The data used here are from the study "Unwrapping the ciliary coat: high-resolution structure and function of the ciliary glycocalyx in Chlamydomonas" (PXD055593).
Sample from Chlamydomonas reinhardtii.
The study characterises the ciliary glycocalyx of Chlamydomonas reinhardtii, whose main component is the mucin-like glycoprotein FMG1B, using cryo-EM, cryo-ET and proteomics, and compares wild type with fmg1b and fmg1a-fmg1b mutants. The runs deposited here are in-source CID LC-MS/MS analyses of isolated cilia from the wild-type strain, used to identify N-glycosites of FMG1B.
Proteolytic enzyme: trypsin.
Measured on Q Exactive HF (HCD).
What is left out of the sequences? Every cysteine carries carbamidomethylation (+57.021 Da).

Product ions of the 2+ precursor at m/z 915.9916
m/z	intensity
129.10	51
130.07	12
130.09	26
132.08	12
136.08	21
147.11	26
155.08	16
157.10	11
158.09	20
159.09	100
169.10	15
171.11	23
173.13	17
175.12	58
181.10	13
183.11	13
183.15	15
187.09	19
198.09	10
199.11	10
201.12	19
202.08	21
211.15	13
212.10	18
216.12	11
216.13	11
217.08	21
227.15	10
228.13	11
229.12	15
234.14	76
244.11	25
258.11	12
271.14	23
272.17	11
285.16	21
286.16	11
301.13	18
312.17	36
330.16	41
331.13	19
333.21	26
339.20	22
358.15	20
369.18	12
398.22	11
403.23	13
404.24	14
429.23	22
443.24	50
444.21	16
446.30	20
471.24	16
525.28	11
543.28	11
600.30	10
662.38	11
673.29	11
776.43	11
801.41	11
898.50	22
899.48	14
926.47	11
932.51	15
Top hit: LGGGWVESLGVNSELVSK (99%)
Modifications: none
Theoretical neutral mass: 1829.9523 Da
Precursor mass error: +8.9 ppm
Intensity explained: 46%
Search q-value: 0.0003
Residues whose order the peaks leave open: L1-G2, V6-L9, G10-V11, S13-E14
Peaks accounted for: 129.10 (y1-H2O), 130.09 (y1-NH3), 147.11 (y1), 159.09 (immonium W), 171.11 (b2), 216.13 (y2-H2O), 228.13 (b3), 234.14 (y2), 271.14 (internal-GVN), 285.16 (b4), 301.13 (internal-GGW), 331.13 (internal-NSE), 333.21 (y3), 358.15 (internal-GGGW), 443.24 (a5), 444.21 (internal-NSEL), 446.30 (y4), 471.24 (b5), 662.38 (y6), 776.43 (y7), 899.48 (b9), 932.51 (y9)